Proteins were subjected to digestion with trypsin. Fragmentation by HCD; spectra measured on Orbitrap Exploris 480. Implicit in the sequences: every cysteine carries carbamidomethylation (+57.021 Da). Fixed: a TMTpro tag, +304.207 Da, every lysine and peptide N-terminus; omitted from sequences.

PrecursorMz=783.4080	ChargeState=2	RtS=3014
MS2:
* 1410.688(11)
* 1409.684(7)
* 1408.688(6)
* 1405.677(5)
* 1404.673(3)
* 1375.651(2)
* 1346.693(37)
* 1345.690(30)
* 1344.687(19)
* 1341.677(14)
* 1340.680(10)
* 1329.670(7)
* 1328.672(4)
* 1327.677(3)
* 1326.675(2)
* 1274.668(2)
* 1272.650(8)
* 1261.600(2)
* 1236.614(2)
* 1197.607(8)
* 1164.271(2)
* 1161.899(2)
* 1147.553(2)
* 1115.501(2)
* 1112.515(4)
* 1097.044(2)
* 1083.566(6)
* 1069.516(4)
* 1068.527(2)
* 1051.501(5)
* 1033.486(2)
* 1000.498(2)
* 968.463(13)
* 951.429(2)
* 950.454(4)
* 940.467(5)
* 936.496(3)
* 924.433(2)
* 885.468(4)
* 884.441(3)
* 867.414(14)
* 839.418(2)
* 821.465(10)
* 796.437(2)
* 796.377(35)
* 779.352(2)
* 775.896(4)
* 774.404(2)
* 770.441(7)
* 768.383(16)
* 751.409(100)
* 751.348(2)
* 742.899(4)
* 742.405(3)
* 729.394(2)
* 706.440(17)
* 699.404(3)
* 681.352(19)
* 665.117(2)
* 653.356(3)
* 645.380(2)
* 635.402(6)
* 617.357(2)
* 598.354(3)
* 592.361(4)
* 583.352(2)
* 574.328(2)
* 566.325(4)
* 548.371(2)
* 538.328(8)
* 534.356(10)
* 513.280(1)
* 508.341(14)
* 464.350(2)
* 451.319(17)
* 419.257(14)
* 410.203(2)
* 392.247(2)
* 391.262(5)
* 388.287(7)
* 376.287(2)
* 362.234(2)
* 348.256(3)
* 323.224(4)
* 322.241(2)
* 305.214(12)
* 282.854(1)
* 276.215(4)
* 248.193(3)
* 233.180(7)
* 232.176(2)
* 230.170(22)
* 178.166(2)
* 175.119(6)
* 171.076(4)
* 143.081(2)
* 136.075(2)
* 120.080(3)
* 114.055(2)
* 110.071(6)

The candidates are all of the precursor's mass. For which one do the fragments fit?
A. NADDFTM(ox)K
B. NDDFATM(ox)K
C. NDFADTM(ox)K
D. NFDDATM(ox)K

Choice D, NFDDATM(ox)K.

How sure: very strong, 99%
Annotation: 120.080 [immonium F], 305.214 [intact tag], 391.262 [a(1)], 419.257 [b(1)], 451.319 [y(1)], 534.356 [y(2)-CH4SO], 538.328 [a(2)], 566.325 [b(2)], 598.354 [y(2)], 635.402 [y(3)-CH4SO], 653.356 [a(3)], 681.352 [b(3)], 699.404 [y(3)], 706.440 [y(4)-CH4SO], 751.409 [precursor-CH4SO(2+)], 768.383 [a(4)], 770.441 [y(4)], 774.404 [precursor-H2O(2+)], 779.352 [b(4)-NH3], 796.377 [b(4)], 821.465 [y(5)-CH4SO], 839.418 [a(5)], 867.414 [b(5)], 885.468 [y(5)], 936.496 [y(6)-CH4SO], 940.467 [a(6)], 950.454 [b(6)-H2O], 951.429 [b(6)-NH3], 968.463 [b(6)], 1000.498 [y(6)], 1051.501 [b(7)-CH4SO], 1083.566 [y(7)-CH4SO], 1115.501 [b(7)], 1147.553 [y(7)]